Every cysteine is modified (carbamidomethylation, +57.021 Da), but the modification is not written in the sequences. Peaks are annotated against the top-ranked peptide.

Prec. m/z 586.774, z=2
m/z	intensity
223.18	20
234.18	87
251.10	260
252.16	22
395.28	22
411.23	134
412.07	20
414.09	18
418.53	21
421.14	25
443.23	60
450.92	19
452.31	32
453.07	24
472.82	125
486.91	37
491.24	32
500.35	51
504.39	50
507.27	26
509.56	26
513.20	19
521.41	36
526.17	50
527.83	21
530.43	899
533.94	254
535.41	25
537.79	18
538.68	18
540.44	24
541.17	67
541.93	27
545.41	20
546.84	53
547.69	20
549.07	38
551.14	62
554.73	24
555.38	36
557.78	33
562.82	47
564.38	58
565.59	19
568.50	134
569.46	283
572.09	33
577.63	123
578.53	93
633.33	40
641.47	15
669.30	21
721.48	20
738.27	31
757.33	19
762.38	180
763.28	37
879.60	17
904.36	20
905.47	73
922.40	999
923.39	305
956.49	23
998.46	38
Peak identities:
y4 504.39
y5 +E 633.33
y6 +E 762.38
y7 +C 922.40
y8++ +H 530.43
b2 +IH 251.10
b3 +C 411.23
b5 +EE 669.30
b8 +SLE 998.46
y7-H2O 904.36
y7-NH3 905.47
b2-NH3 234.18
b6-H2O 738.27
a2 223.18
precursor-H2O++ 577.63
b3 M+1 412.07
y6 M+1 763.28
y7 M+1 923.39
Candidate: IHCEESLER
Conf.: 99%
Modifications: only the fixed ones
Explained intensity: 61%
Bonds covered: 6 of 8
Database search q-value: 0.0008
Source protein: ribose-phosphate diphosphokinase (Tb10.6k15.0970, Q38A32)
Protein positions: 326-334
Taxon: Trypanosoma brucei
Residues the ladder does not order: S6-E8

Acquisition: Species sampled: Trypanosoma brucei. Sample conditions: material: cell lysate; treatment: affinity pull-down with TbUMSBP2 bait; extract: high-salt eluate, SDS-PAGE gel band, tryptic digest. Protein cleavage by trypsin. Recorded with CID fragmentation (instrument: LTQ Orbitrap). MS2 resolution: low (0.5 m/z tolerance).